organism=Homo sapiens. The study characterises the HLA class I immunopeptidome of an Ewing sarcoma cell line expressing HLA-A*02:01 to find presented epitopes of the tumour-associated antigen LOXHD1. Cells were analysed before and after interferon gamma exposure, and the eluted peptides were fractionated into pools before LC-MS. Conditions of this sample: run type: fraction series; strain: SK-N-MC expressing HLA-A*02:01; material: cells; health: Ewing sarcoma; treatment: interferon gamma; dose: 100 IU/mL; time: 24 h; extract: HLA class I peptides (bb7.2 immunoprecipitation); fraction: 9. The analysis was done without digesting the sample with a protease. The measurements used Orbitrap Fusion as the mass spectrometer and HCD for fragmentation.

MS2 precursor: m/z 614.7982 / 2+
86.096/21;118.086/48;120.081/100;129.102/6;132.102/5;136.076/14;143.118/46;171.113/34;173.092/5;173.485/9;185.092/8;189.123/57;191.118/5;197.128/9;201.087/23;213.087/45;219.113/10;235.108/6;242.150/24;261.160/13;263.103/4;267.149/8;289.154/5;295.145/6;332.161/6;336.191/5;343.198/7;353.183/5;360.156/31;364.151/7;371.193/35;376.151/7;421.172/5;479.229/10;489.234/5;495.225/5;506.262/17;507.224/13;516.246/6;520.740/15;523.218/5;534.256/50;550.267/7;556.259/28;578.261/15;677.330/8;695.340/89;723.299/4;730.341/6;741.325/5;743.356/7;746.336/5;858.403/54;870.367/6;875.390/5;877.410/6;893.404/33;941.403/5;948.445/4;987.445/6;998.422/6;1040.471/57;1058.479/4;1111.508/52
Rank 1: GLAEYPDFFAV
Conf.: 99%
PTMs: none
Molecular formula: C60H81N11O17
Calculated mass: 1227.5812 Da
Precursor neutral mass: 1227.582 Da
Order taken from the database: G1-L2, P6-D7
Labelled peaks: 86.096 -> imm. L/I, 118.086 -> y1, 120.081 -> imm. F, 136.076 -> imm. Y, 143.118 -> a2, 171.113 -> b2, 173.092 -> int(AE-CO), 185.092 -> int(PD-CO), 189.123 -> y2, 191.118 -> int(FA-CO), 201.087 -> int(AE), 213.087 -> int(PD), 219.113 -> int(FA), 235.108 -> int(DF-CO), 242.150 -> b3, 263.103 -> int(DF), 267.149 -> int(FF-CO), 295.145 -> int(FF), 336.191 -> y3, 343.198 -> a4, 353.183 -> b4-H2O, 360.156 -> int(PDF), 364.151 -> int(AEY), 371.193 -> b4, 376.151 -> int(YPD), 506.262 -> a5, 507.224 -> int(PDFF), 516.246 -> b5-H2O, 523.218 -> int(YPDF), 534.256 -> b5, 578.261 -> int(PDFFA), 677.330 -> y6-H2O, 695.340 -> y6, 746.336 -> b7, 858.403 -> y7, 875.390 -> b8-H2O, 893.404 -> b8, 987.445 -> y8, 1040.471 -> b9, 1058.479 -> y9, 1111.508 -> b10